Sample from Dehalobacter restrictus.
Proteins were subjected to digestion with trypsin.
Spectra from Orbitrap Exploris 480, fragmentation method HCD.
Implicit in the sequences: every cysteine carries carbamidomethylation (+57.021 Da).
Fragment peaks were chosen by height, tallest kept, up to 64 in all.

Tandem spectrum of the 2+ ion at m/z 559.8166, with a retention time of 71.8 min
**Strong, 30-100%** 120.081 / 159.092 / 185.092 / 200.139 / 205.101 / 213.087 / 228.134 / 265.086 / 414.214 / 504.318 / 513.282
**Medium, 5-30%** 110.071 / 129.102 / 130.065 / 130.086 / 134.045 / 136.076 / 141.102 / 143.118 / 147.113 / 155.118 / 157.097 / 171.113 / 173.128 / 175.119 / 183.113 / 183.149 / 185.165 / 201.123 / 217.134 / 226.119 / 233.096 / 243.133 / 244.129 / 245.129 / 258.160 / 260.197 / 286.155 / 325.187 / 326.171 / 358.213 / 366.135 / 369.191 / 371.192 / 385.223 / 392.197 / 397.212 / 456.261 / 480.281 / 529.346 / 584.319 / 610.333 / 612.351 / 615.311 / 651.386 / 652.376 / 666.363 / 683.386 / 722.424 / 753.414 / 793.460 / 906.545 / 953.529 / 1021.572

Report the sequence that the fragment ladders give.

A neutral mass of 1117.619 Da follows from the precursor at m/z 559.8166 with charge 2+.

We read the y series from the C-terminus, starting from water plus a proton (19.018):
y1 147.113: +128.095 = K
y2 260.197: +113.084 = L/I
y4 504.318: +244.121 = tentatively F + P, or L/I + M, order unknown
y5 651.386: +147.068 = F
y6 722.424: +71.038 = A
y7 793.460: +71.036 = A
y8 906.545: +113.085 = L/I
y9 1021.572: +115.027 = D
MH+ - last y ion: 97.05 = P

b ions in order from the N-terminus, measured from a proton (1.007):
b2 213.087: +212.080 = tentatively D + P, order unknown
b3 326.171: +113.084 = L/I
b4 397.212: +71.041 = A
b6 615.311: +218.099 = tentatively A + F, order unknown

These singly charged ions give only part of the sequence: PDLAAF(244.121 Da)LK. Mass does not tell L from I, so L stands for either.

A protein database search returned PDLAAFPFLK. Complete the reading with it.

The gap of 244.121 is PF, calculated 244.121.
Peptide mass: 1117.617 Da (calculated).

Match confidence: 99%
Peak assignments: 120.081 -> imm F, 129.102 -> y1-H2O, 130.086 -> y1-NH3, 147.113 -> y1, 185.092 -> a2, 213.087 -> b2, 260.197 -> y2, 326.171 -> b3, 358.213 -> int PFL, 371.192 -> int DLAA, 392.197 -> int FPF, 397.212 -> b4, 504.318 -> y4, 615.311 -> b6, 651.386 -> y5, 722.424 -> y6, 793.460 -> y7, 906.545 -> y8, 1021.572 -> y9